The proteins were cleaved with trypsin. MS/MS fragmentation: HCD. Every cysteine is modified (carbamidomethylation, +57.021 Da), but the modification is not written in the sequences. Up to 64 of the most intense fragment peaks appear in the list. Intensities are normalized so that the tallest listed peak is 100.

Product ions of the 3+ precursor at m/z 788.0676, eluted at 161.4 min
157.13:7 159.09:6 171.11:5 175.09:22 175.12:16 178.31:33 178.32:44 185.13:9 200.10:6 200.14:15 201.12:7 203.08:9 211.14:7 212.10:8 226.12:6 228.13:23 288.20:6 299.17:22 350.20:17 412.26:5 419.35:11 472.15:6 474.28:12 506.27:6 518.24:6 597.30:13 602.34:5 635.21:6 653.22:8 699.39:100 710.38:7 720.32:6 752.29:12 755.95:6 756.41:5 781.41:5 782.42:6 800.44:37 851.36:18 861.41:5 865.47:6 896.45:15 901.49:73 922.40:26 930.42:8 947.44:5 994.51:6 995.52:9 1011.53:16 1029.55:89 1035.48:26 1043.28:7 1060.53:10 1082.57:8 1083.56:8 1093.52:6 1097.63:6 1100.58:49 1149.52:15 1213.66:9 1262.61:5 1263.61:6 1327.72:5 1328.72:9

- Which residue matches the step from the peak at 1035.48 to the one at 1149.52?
  The difference is 114.04, which corresponds to asparagine (N), residue mass 114.04.

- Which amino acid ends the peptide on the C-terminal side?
  Arginine, written R.

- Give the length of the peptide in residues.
  Residues: 21.

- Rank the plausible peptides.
  AMGDDYVVALNLAQTTPQWLR (99%)

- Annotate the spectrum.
  175.12 y1, 288.20 y2, 474.28 y3, 602.34 y4, 699.39 y5, 350.20 y5++, 800.44 y6, 901.49 y7, 1029.55 y8, 1100.58 y9, 1213.66 y10, 1327.72 y11, 756.41 y13++, 203.08 b2, 653.22 b6, 752.29 b7, 851.36 b8, 922.40 b9, 1035.48 b10, 1149.52 b11, 1262.61 b12, 782.42 y6-H2O, 1011.53 y8-H2O, 506.27 y8-H2O++, 1082.57 y9-H2O, 1083.56 y9-NH3, 472.15 b5-H2O, 635.21 b6-H2O, 175.09 a2, 157.13 internal-AL-CO, 171.11 internal-VA, 185.13 internal-AL, 200.10 internal-AQ, 200.14 internal-LN-CO, 226.12 internal-PQ, 228.13 internal-LN, 299.17 internal-ALN, 412.26 internal-ALNL, 159.09 immonium W, 1263.61 b12 iso1

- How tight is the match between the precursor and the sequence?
  The calculated m/z comes out at 788.0668, for an error of +1.0 ppm.

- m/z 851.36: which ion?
  The m/z 851.36 peak is b8, meaning the first 8 residues (AMGDDYVV), charge 1+.

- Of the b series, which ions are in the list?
  b2, b6, b7, b8, b9, b10, b11 and b12.